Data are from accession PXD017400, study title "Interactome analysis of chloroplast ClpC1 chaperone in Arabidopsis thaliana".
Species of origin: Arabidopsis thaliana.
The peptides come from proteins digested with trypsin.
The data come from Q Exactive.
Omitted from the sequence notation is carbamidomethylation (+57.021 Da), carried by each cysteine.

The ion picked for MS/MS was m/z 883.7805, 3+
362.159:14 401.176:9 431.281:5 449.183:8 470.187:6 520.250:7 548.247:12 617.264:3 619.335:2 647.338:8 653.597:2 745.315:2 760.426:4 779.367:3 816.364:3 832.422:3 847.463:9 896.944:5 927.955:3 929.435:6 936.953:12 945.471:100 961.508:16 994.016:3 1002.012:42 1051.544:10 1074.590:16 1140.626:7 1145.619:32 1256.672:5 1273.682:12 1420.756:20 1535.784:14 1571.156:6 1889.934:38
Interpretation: VFDWVIPEQDFQALNSITDQKR
Match confidence: firm, 99%
Alternative assignments: none
Modifications: none
Molecular formula: C120H181N31O37
Monoisotopic mass: 2648.3235 Da
Precursor mass error: -1.4 ppm
Order not fixed by the main ion series: V1-W4, T18-R22
Peak assignments: 945.471: y16++; 1002.012: y17++; 1145.619: y10; 1420.756: y12; 961.508: y8; 1074.590: y9; 1535.784: y13; 1273.682: y11; 936.953: y16-NH3++; 548.247: b4; 1051.544: y18++; 847.463: y7; 449.183: int(FDW); 647.338: y5; 470.187: int(PEQD); 1256.672: y11-NH3; 896.944: y15++; 760.426: y6; 832.422: y14++; 745.315: int(PEQDFQ)